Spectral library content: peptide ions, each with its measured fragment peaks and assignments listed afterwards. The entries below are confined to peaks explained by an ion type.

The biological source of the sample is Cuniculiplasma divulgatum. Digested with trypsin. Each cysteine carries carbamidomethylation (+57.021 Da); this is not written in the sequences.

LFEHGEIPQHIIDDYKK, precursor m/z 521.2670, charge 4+
2082.06 (14) <precursor> / 1968.98 (100) <y16> / 1692.87 (18) <y14> / 1555.82 (9) <y13> / 1256.66 (9) <y10>
1188.58 (7) <b10> / 1031.56 (6) <y8> / 911.46 (2) <y15++> / 894.50 (9) <y7> / 827.42 (3) <b7 isotope>
826.41 (7) <b7> / 781.41 (20) <y6> / 713.33 (12) <b6> / 668.33 (3) <y5> / 651.33 (6) <b11++>
628.84 (5) <y10++> / 553.30 (3) <y4> / 438.27 (4) <y3> / 437.21 (3) <internal-HGEI> / 414.18 (3) <internal-FEH>
363.18 (3) <internal-PQH> / 344.14 (3) <internal-IDD> / 324.13 (5) <internal-EHG> / 275.21 (2) <y2> / 233.16 (3) <a2>
136.07 (8) <immonium Y>
Probability: 90%

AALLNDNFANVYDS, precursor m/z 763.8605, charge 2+
1306.64 (10) <b12> / 1143.58 (100) <b11> / 1044.51 (32) <b10> / 859.44 (7) <b8> / 712.36 (9) <b7>
668.29 (7) <y6> / 597.25 (12) <y5> / 384.14 (45) <y3> / 369.25 (8) <b4> / 366.13 (8) <y3-H2O>
256.16 (23) <b3> / 221.07 (19) <y2>
Probability: 99%